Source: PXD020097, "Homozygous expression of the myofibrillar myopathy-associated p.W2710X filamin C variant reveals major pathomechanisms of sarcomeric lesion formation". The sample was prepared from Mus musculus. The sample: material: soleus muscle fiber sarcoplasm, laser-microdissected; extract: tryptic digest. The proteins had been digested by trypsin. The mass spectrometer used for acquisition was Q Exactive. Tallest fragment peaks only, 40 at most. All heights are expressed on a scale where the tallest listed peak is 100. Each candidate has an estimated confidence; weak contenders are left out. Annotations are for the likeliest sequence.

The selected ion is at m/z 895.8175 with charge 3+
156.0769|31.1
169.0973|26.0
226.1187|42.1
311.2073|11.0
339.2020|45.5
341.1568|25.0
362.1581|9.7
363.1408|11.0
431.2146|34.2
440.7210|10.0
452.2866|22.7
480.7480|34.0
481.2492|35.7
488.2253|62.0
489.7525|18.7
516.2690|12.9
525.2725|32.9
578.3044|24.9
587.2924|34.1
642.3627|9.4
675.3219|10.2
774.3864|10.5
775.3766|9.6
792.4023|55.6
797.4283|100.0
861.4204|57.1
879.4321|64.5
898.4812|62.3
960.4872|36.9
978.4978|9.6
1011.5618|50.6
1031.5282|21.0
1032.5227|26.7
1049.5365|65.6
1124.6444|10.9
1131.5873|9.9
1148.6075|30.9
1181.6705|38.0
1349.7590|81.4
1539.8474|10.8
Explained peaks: 156.08 y1; 169.10 internal PA; 226.12 internal PAG; 339.20 internal PAGL; 341.16 y3; 362.16 b3-H2O; 363.14 b3-NH3; 431.21 b8-H2O^2; 452.29 internal PAGLI; 480.75 b9-H2O^2; 481.25 b9-H2O^2 iso1; 488.23 y4; 489.75 b9^2; 516.27 b10-H2O^2; 525.27 b10^2; 578.30 b5; 587.29 y5; 642.36 internal PIVFNA; 675.32 b6-H2O; 774.39 b7-H2O; 775.38 b7-NH3; 792.40 b7; 797.43 y7; 861.42 b8-H2O; 879.43 b8; 898.48 y8; 960.49 b9-H2O; 978.50 b9; 1011.56 y9; 1031.53 b10-H2O; 1032.52 b10-H2O iso1; 1049.54 b10; 1124.64 y10; 1131.59 b11-NH3; 1148.61 b11; 1181.67 y11; 1349.76 y13
Sequence: QNHVVDVSVAVSTPAGLITPIVFNAH, high
Formula: C121H193N33O36
Calculated mass: 2684.4286 Da
Precursor mass error: +0.8 ppm
Matched intensity: 98%
Cleavages seen: 16 of 25
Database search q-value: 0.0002
Protein match: Dihydrolipoyllysine-residue acetyltransferase component of pyruvate dehydrogenase complex, mitochondrial (Dlat, Q8BMF4)
Position in protein: 500-525